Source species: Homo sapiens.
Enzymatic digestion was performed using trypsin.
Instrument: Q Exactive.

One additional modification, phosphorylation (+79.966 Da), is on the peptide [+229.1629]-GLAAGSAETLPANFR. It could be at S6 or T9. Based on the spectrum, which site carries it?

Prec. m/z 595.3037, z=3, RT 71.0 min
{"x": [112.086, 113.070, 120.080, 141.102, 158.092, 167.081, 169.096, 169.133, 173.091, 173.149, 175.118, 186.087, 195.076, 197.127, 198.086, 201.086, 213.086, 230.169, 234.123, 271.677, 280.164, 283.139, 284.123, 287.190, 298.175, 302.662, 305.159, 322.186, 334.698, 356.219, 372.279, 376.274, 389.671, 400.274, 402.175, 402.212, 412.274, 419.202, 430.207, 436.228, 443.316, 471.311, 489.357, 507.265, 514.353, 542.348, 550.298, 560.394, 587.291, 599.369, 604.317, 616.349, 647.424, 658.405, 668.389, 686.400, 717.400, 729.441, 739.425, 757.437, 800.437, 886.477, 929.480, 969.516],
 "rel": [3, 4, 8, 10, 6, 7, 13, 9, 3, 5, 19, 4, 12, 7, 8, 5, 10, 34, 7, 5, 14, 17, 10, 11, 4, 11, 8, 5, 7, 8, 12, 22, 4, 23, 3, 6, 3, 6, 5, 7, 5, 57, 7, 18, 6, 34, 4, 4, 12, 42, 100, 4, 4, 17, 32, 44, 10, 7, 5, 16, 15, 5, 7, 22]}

T9 is the site: [+229.1629]-GLAAGSAET[+79.9663]LPANFR. A fit to b6 at 686.400, b7 at 757.437 and b8 at 886.477 is obtained with T9 and not with S6.

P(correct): 99%
Assignments: imm R-NH3 at 112.09; imm F at 120.08; internal PA-CO at 141.10; y1-NH3 at 158.09; internal PA at 169.10; internal AE-CO at 173.09; y1 at 175.12; internal AN at 186.09; internal AE at 201.09; tag ion at 230.17; internal PAN at 283.14; b1 at 287.19; y5^2 at 302.66; y2-NH3 at 305.16; y2 at 322.19; a2 at 372.28; b2 at 400.27; y3-NH3 at 419.20; internal PANF at 430.21; y3 at 436.23; a3 at 443.32; b3 at 471.31; y4 at 507.27; a4 at 514.35; b4 at 542.35; y5-NH3 at 587.29; b5 at 599.37; y5 at 604.32; a6 at 658.41; b6-H2O at 668.39; b6 at 686.40; y6 at 717.40; a7 at 729.44; b7-H2O at 739.43; b7 at 757.44; y7-H3PO4 at 800.44; b8 at 886.48; y8-H3PO4 at 929.48; b9-H3PO4 at 969.52